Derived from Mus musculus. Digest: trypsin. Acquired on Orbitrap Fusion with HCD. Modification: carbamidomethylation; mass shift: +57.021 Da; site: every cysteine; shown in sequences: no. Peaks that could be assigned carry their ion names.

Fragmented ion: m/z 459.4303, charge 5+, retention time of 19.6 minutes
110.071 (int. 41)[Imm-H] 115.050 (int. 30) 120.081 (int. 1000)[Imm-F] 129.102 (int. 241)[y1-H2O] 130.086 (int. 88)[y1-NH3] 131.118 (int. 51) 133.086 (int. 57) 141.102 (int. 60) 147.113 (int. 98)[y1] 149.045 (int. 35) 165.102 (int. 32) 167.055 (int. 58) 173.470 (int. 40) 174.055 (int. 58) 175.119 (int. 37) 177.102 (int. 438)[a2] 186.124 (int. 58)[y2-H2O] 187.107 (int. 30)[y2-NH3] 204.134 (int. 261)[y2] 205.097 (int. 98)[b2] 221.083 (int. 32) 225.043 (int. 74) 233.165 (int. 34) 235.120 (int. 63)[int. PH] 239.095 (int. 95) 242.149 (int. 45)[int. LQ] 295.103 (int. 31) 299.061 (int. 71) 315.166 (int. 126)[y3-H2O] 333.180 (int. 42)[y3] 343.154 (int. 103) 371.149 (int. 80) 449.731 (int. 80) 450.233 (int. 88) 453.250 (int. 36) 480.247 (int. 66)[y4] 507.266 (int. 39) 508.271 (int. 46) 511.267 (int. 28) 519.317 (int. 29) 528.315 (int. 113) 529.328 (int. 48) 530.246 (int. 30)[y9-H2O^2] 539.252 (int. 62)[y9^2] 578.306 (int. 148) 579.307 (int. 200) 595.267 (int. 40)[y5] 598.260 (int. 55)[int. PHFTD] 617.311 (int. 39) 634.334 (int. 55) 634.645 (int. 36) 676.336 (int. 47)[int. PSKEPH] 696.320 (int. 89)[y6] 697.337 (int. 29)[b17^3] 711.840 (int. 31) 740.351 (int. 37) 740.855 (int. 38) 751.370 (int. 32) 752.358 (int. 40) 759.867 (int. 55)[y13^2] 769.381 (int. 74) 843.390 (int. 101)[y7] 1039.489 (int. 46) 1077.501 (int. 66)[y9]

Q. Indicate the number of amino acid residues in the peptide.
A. 19 residues long.

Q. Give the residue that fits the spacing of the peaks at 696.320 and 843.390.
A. Gap 147.070: phenylalanine (F), residue mass 147.068.

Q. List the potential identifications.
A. GFLQK[+114.0429]SPSKEPHFTDFEGK
Posterior probability: 85%
Next best: GFLQKSPSK[+114.0429]EPHFTDFEGK - 15%

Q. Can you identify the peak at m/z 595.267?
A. The signal at m/z 595.267 corresponds to y5, namely the last 5 residues (DFEGK), charge 1+.

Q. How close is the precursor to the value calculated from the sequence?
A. Compared with the calculated m/z (459.4308), the error amounts to -1.0 ppm.

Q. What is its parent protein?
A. Sodium-coupled neutral amino acid transporter 3 (Slc38a3, Q9DCP2), residues 46 to 64.

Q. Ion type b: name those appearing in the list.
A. b2 and b17.